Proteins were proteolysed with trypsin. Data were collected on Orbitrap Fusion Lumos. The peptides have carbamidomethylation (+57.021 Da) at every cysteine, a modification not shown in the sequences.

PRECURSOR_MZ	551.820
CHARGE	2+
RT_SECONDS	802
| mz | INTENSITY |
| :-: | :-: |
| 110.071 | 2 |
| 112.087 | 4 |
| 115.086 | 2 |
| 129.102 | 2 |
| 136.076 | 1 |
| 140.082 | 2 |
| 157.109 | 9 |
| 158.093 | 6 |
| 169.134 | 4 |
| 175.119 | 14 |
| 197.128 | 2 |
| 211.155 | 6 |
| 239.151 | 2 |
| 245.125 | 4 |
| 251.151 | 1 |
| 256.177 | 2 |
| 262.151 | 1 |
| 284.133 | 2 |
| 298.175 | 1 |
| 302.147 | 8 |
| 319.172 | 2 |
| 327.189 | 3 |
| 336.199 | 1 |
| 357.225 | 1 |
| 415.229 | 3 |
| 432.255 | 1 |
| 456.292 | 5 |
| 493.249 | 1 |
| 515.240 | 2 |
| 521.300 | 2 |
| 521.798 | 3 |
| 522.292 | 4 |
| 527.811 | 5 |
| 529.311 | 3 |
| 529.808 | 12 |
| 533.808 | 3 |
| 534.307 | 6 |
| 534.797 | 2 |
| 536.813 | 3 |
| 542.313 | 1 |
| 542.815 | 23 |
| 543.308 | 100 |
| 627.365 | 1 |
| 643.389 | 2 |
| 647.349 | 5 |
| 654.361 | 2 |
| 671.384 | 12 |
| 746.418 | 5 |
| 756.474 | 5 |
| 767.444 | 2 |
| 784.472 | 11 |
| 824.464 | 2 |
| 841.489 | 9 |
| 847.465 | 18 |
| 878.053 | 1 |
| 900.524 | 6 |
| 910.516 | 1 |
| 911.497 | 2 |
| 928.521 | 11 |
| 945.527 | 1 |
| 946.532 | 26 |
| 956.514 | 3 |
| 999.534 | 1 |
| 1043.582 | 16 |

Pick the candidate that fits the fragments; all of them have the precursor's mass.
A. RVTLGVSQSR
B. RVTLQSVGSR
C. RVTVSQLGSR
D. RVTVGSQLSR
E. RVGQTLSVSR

Choice C (RVTVSQLGSR). b and y ions matched: 9 for A, 11 for B, 16 for C, 11 for D and 8 for E.

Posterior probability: 0.99
Peak annotations: 112.087 [imm R-NH3] | 157.109 [y1-H2O] | 158.093 [y1-NH3] | 175.119 [y1] | 239.151 [b2-NH3] | 245.125 [y2-NH3] | 256.177 [b2] | 262.151 [y2] | 302.147 [y3-NH3] | 319.172 [y3] | 327.189 [b6-H2O++] | 336.199 [b6++] | 357.225 [b3] | 415.229 [y4-NH3] | 432.255 [y4] | 456.292 [b4] | 542.815 [prec-H2O++] | 543.308 [prec-NH3++] | 643.389 [a6] | 647.349 [y6] | 654.361 [b6-NH3] | 671.384 [b6] | 746.418 [y7] | 756.474 [a7] | 767.444 [b7-NH3] | 784.472 [b7] | 824.464 [b8-NH3] | 841.489 [b8] | 847.465 [y8] | 900.524 [a9] | 910.516 [b9-H2O] | 911.497 [b9-NH3] | 928.521 [b9] | 946.532 [y9]